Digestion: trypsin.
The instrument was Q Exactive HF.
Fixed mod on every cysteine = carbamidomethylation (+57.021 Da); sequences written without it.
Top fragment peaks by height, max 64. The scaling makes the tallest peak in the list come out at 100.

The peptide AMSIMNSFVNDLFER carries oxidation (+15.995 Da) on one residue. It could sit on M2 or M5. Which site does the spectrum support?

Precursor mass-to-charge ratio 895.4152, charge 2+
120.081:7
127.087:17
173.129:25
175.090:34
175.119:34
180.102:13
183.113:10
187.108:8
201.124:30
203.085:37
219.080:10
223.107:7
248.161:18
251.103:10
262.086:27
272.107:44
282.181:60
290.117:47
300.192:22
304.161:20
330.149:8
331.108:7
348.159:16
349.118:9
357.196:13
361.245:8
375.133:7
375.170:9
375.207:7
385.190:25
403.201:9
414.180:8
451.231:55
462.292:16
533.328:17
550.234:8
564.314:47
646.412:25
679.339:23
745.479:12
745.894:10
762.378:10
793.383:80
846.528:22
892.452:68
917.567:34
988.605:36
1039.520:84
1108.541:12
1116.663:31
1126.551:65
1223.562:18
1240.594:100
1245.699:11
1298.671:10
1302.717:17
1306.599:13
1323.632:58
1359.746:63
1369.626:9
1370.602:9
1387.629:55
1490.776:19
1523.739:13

Ion evidence (b2 at 203.085, b3 at 290.117 and y11 at 1387.629) fits M5, not M2. The site of modification is M5; the peptide is AMSIM(ox)NSFVNDLFER.

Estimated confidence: 99%
What each peak is: imm. F (120.081); internal SI-CO (173.129); a2 (175.090); y1 (175.119); internal SI-H2O (183.113); internal SI (201.124); b2 (203.085); internal MS (219.080); internal M(ox)N (262.086); b3-H2O (272.107); b3 (290.117); y2 (304.161); internal SIM(ox)-H2O (330.149); internal M(ox)NS-H2O (331.108); internal SIM(ox) (348.159); internal M(ox)NS (349.118); internal IM(ox)N (375.170); a4 (375.207); b4-H2O (385.190); b4 (403.201); y3 (451.231); b5 (550.234); y4 (564.314); y5 (679.339); y6 (793.383); y7 (892.452); y8 (1039.520); y9-H2O (1108.541); y9 (1126.551); y10-NH3 (1223.562); y10 (1240.594); y11-CH4SO (1323.632); y11-H2O (1369.626); y11-NH3 (1370.602); y11 (1387.629); y13-CH4SO (1523.739)